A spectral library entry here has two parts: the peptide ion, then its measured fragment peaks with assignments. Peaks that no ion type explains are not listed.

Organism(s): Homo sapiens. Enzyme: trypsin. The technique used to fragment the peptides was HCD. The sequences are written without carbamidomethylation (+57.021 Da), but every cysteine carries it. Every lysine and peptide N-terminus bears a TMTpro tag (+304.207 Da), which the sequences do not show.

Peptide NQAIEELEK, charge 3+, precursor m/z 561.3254
157.133|2 [internal AI-CO]
185.128|1 [internal AI]
215.139|10 [internal IE-CO]
225.122|2 [internal IE-H2O]
231.097|5 [internal EE-CO]
241.081|8 [internal EE-H2O]
243.133|12 [internal IE]
259.092|14 [internal EE]
281.679|4 [y2-H2O^2]
305.213|14 [intact tag]
354.165|2 [internal IEE-H2O]
372.175|3 [internal IEE]
391.261|2 [a1]
419.256|26 [b1]
451.318|56 [y1]
519.319|10 [a2]
530.288|2 [b2-NH3]
547.314|69 [b2]
580.361|56 [y2]
590.356|14 [a3]
601.324|5 [b3-NH3]
618.351|100 [b3]
693.444|19 [y3]
703.440|4 [a4]
714.409|2 [b4-NH3]
731.434|29 [b4]
804.478|3 [y4-H2O]
822.486|8 [y4]
832.482|1 [a5]
860.477|17 [b5]
933.521|2 [y5-H2O]
951.529|8 [y5]
961.523|2 [a6]
989.518|18 [b6]
Confidence in the match: 99%

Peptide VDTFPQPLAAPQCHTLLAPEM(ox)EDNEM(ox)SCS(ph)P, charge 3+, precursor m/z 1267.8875
120.080|11 [imm(F)]
183.149|16 [internal PL-CO]
185.092|30 [y2-H3PO4]
198.123|6 [internal PQ-CO]
211.144|11 [internal PL]
226.118|39 [internal PQ]
227.102|7 [internal PE]
239.113|5 [internal HT]
248.069|5 [internal SC]
259.074|6 [internal EM(ox)-H2O]
277.085|5 [internal EM(ox)]
282.181|16 [internal PLA]
298.096|7 [internal CH]
305.213|6 [intact tag]
345.122|5 [y3-H3PO4]
353.218|6 [internal PLAA]
374.137|7 [internal PEM(ox)]
376.287|9 [a1]
386.149|13 [internal PQC]
404.282|24 [b1]
443.098|7 [y3]
503.179|5 [internal PEM(ox)E]
519.308|42 [b2]
523.207|6 [internal PQCH]
530.130|7 [y4]
578.328|5 [internal PQPLAA]
602.344|9 [b3-H2O]
618.205|6 [internal PEM(ox)ED]
620.356|41 [b3]
624.254|8 [internal PQCHT]
737.338|9 [internal PQCHTL]
739.429|24 [a4]
749.413|16 [b4-H2O]
767.423|100 [b4]
864.476|5 [b5]
964.542|9 [a6]
984.500|10 [b15^2]
985.000|16 [b15^2 M+1]
992.537|56 [b6]
1032.536|9 [b16-NH3^2]
1041.042|11 [b16^2]
1041.542|19 [b16^2 M+1]
1097.583|15 [b17^2]
1098.084|26 [b17^2 M+1]
1133.102|15 [b18^2]
1133.603|30 [b18^2 M+1]
1202.674|12 [b8]
1273.711|18 [b9]
1344.743|24 [b10]
1537.447|5 [y12]
Confidence in the match: 95%

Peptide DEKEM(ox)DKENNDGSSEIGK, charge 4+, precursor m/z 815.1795
305.213|26 [intact tag]
420.240|22 [b1]
451.318|27 [y1]
508.340|100 [y2]
549.282|8 [b2]
621.423|38 [y3]
686.848|7 [b6^2]
750.465|16 [y4]
759.719|9 [b11^3]
760.053|23 [b11^3 M+1]
799.177|18 [precursor-CH4SO^4]
810.925|18 [precursor-NH3^4]
811.173|36 [precursor-NH3^4 M+1]
811.421|23 [precursor-NH3^4 M+2]
837.496|17 [y5]
879.761|7 [b15^3]
924.530|8 [y6]
943.506|9 [y12^2]
944.007|13 [y12^2 M+1]
981.549|37 [y7]
1096.579|7 [y8]
Confidence in the match: 99%